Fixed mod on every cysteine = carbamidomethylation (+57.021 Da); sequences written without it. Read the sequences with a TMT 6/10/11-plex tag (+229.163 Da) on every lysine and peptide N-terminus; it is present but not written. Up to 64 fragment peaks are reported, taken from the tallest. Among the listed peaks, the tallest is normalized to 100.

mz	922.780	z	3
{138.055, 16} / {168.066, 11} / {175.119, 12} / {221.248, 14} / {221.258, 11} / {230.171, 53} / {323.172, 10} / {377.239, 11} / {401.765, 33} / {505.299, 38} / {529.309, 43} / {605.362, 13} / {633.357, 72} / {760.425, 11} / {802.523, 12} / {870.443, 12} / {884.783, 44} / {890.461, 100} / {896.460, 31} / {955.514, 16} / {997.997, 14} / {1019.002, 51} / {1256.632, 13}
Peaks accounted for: 175.119 -> y1+; 802.523 -> y5+; 401.765 -> y5++; 377.239 -> b1+; 505.299 -> b2+; 633.357 -> b3+; 955.514 -> b6+; 529.309 -> y8-H3PO4++; 605.362 -> a3+; 323.172 -> int. QPP; 230.171 -> tag ion
Possible identities:
#1 FQQPPQPEGEEDAS(ph)DGGRKR (0.90)
From protein: RNA cytosine C(5)-methyltransferase NSUN2 (Nsun2, Q1HFZ0)
Taxon: Mus musculus
Precursor neutral mass: 2765.318 Da

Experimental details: Species: Mus musculus. Experimental condition: method: TMT labelled, phosphopeptide enrichment, LC-MS/MS. Digestion: trypsin. Spectra were acquired by HCD fragmentation.